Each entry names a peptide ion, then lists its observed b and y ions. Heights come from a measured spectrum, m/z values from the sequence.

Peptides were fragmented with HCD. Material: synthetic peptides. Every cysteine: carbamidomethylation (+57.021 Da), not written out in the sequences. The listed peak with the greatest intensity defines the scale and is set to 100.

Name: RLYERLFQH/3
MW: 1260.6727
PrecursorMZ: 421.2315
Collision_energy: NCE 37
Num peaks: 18
156.077 100 y1
270.192 11 b2
284.135 1 y2
350.698 1 y5²⁺
359.703 59 b5²⁺
416.245 18 b6²⁺
431.204 4 y3
433.256 16 b3
489.780 31 b7²⁺
496.751 1 y7²⁺
544.288 2 y4
553.293 1 y8²⁺
553.809 16 b8²⁺
562.298 26 b4
718.399 1 b5
831.484 1 b6
978.552 4 b7
992.495 1 y7

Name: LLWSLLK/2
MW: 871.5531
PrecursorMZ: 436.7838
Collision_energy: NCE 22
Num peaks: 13
147.113 2 y1
227.175 28 b2
260.197 2 y2
323.700 2 y5²⁺
373.281 1 y3
380.242 3 y6²⁺
413.255 1 b3
460.313 7 y4
500.287 2 b4
613.371 1 b5
646.392 100 y5
726.455 1 b6
759.476 15 y6

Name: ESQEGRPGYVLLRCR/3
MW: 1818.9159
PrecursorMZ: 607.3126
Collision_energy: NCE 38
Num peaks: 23
175.119 42 y1
217.082 15 b2
246.129 2 y3²⁺
302.671 5 y4²⁺
335.150 14 y2
345.140 2 b3
359.213 3 y5²⁺
408.747 8 y6²⁺
491.251 3 y3
518.790 7 y8²⁺
567.316 100 y9²⁺
604.335 6 y4
673.877 6 y11²⁺
687.306 5 b6
717.419 10 y5
738.399 6 y12²⁺
743.394 6 b13²⁺
802.428 5 y13²⁺
823.409 12 b14²⁺
841.380 3 b8
845.944 5 y14²⁺
1004.443 4 b9
1103.512 3 b10

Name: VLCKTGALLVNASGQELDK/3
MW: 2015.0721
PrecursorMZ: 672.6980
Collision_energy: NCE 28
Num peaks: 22
147.113 18 y1
213.160 20 b2
262.140 4 y2
373.190 8 b3
375.224 8 y3
422.241 14 b8²⁺
478.784 33 b9²⁺
501.285 6 b4
504.266 7 y4
528.318 7 b10²⁺
530.767 10 y10²⁺
632.325 8 y5
689.346 49 y6
730.392 16 b7
776.378 79 y7
843.476 63 b8
847.416 45 y8
902.467 21 y17²⁺
956.560 55 b9
961.458 100 y9
1055.628 15 b10
1060.527 20 y10

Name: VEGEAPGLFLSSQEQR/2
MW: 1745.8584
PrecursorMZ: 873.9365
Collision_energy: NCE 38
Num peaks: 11
175.119 44 y1
229.118 53 b2
286.140 37 b3
303.178 29 y2
647.311 11 y5
734.343 52 y6
847.427 33 y7
994.495 57 y8
1164.601 26 y10
1261.654 100 y11
1332.691 19 y12

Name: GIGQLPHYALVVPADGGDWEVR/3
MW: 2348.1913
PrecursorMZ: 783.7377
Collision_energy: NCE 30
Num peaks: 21
171.113 3 b2
175.119 8 y1
228.134 2 b3
274.187 10 y2
502.725 2 y9²⁺
525.790 4 b10²⁺
551.252 74 y10²⁺
589.309 24 y4
600.786 6 y11²⁺
703.389 2 b7
761.358 3 y6
818.379 38 y7
866.452 6 b8
933.406 63 y8
937.489 16 b9
1004.443 32 y9
1050.573 38 b10
1101.496 100 y10
1149.641 49 b11
1200.564 6 y11
1248.710 32 b12